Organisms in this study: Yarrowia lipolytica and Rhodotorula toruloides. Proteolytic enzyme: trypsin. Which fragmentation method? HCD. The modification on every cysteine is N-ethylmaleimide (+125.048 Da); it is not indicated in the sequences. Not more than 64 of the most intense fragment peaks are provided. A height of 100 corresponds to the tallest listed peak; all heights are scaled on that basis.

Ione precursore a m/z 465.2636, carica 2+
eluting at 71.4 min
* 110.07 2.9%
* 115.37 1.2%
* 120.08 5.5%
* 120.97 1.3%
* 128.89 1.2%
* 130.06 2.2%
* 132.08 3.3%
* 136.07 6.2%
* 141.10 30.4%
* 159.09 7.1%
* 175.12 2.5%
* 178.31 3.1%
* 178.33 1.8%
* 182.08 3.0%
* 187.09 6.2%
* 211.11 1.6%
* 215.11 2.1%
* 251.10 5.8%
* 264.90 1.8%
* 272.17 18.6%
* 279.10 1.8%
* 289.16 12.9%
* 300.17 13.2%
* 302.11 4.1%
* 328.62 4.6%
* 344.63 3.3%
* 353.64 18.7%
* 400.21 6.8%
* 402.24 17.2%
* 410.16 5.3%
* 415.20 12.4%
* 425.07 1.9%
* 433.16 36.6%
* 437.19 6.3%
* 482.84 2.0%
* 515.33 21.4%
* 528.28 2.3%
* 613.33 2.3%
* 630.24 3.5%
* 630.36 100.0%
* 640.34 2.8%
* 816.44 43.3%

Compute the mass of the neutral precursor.
Subtract 1.00728 from the m/z and multiply the result by 2: 928.513 Da.

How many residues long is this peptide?
Residues: 8.

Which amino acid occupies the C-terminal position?
Arginine, i.e. R.

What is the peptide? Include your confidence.
IWDLLGGR - almost certain, 99%

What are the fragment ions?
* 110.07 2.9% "none"
* 115.37 1.2% "none"
* 120.08 5.5% "none"
* 120.97 1.3% "none"
* 128.89 1.2% "none"
* 130.06 2.2% "none"
* 132.08 3.3% "none"
* 136.07 6.2% "none"
* 141.10 30.4% "none"
* 159.09 7.1% "immonium W"
* 175.12 2.5% "y1"
* 178.31 3.1% "none"
* 178.33 1.8% "none"
* 182.08 3.0% "none"
* 187.09 6.2% "none"
* 211.11 1.6% "none"
* 215.11 2.1% "y2-NH3"
* 251.10 5.8% "none"
* 264.90 1.8% "none"
* 272.17 18.6% "a2"
* 279.10 1.8% "none"
* 289.16 12.9% "y3"
* 300.17 13.2% "b2"
* 302.11 4.1% "WD internal"
* 328.62 4.6% "none"
* 344.63 3.3% "none"
* 353.64 18.7% "none"
* 400.21 6.8% "y7-NH3++"
* 402.24 17.2% "y4"
* 410.16 5.3% "none"
* 415.20 12.4% "b3"
* 425.07 1.9% "none"
* 433.16 36.6% "none"
* 437.19 6.3% "none"
* 482.84 2.0% "none"
* 515.33 21.4% "y5"
* 528.28 2.3% "b4"
* 613.33 2.3% "y6-NH3"
* 630.24 3.5% "none"
* 630.36 100.0% "y6"
* 640.34 2.8% "none"
* 816.44 43.3% "y7"

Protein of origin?
AAA protein C-terminal winged helix domain-containing protein (FGENESH: predicted gene_2.458, A0A0K3C976, Rhodotorula toruloides), residues 357 to 364 (other genes whose proteins hold it: 1).

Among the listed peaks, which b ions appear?
b2, b3 and b4.